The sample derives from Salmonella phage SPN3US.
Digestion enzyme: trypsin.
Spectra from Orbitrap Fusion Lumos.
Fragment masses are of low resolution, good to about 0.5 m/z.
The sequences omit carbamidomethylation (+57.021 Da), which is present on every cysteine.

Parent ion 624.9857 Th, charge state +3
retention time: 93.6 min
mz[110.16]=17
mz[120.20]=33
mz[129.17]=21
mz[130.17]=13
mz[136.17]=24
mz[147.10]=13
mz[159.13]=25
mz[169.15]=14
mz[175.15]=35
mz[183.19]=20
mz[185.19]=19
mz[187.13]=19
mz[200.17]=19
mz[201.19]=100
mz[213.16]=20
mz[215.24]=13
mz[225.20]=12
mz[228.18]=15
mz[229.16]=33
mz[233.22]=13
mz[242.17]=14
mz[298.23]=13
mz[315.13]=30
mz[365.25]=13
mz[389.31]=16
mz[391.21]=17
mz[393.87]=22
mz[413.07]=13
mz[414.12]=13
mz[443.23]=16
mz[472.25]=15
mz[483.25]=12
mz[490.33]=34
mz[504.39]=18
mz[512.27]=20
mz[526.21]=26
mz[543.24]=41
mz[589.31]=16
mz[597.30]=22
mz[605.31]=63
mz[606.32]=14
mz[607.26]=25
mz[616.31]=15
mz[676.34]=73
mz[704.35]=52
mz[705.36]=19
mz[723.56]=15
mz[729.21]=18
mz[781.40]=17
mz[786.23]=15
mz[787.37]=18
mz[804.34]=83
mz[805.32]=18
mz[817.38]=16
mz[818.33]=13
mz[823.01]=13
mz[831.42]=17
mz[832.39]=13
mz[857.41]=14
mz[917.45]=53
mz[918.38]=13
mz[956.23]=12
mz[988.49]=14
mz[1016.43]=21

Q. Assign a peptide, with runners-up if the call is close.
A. DIENAWQVLQADTTLR, 99%

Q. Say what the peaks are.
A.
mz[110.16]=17 none
mz[120.20]=33 none
mz[129.17]=21 none
mz[130.17]=13 none
mz[136.17]=24 none
mz[147.10]=13 none
mz[159.13]=25 imm. W
mz[169.15]=14 none
mz[175.15]=35 y1
mz[183.19]=20 none
mz[185.19]=19 none
mz[187.13]=19 none
mz[200.17]=19 none
mz[201.19]=100 a2
mz[213.16]=20 none
mz[215.24]=13 none
mz[225.20]=12 none
mz[228.18]=15 none
mz[229.16]=33 b2
mz[233.22]=13 none
mz[242.17]=14 none
mz[298.23]=13 none
mz[315.13]=30 none
mz[365.25]=13 none
mz[389.31]=16 y3
mz[391.21]=17 none
mz[393.87]=22 none
mz[413.07]=13 none
mz[414.12]=13 none
mz[443.23]=16 none
mz[472.25]=15 b4 or y4-18
mz[483.25]=12 none
mz[490.33]=34 y4
mz[504.39]=18 none
mz[512.27]=20 none
mz[526.21]=26 b5-17 or b9-18(2+)
mz[543.24]=41 b5
mz[589.31]=16 none
mz[597.30]=22 none
mz[605.31]=63 y5
mz[606.32]=14 y5+i
mz[607.26]=25 none
mz[616.31]=15 none
mz[676.34]=73 y6
mz[704.35]=52 none
mz[705.36]=19 none
mz[723.56]=15 none
mz[729.21]=18 b6
mz[781.40]=17 none
mz[786.23]=15 none
mz[787.37]=18 y7-17
mz[804.34]=83 y7
mz[805.32]=18 y7+i
mz[817.38]=16 none
mz[818.33]=13 none
mz[823.01]=13 y14(2+)
mz[831.42]=17 none
mz[832.39]=13 none
mz[857.41]=14 b7
mz[917.45]=53 y8
mz[918.38]=13 y8+i
mz[956.23]=12 none
mz[988.49]=14 none
mz[1016.43]=21 none